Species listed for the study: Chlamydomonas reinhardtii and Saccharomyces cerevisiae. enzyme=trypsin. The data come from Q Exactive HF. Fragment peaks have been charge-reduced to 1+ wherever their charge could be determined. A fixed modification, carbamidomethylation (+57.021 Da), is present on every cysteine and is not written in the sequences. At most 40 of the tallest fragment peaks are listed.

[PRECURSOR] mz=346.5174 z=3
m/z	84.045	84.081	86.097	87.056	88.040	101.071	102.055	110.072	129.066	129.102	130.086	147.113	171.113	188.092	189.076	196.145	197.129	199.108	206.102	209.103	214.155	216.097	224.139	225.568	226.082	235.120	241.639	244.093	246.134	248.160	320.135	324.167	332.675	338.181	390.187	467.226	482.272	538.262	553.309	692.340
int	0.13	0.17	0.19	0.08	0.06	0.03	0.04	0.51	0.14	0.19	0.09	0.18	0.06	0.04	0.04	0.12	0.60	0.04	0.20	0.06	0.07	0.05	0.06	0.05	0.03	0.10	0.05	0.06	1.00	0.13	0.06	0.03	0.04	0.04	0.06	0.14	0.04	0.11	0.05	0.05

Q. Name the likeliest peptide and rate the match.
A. QINEAHPTK (99%)

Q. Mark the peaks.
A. 147.11 [y1 +K]; 248.16 [y2 +T]; 482.27 [y4 +HP]; 241.64 [y4^2]; 553.31 [y5 +A]; 129.10 [y1-H2O]; 130.09 [y1-NH3]; 332.68 [y6-H2O^2]; 390.19 [y7-NH3^2]; 224.14 [b2-H2O]; 338.18 [b3-H2O]; 467.23 [b4-H2O]; 538.26 [b5-H2O]; 101.07 [a1]; 214.16 [a2]; 84.05 [immonium E-H2O]; 84.08 [immonium K-NH3]; 86.10 [immonium L/I]; 87.06 [immonium N]; 102.06 [immonium E]; 110.07 [immonium H]

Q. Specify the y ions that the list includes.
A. y1, y2, y4 and y5.

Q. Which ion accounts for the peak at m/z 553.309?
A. The peak at m/z 553.309 comes from y5, that is, the last 5 residues (AHPTK), charge 1+.

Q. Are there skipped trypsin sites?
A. Count: 0.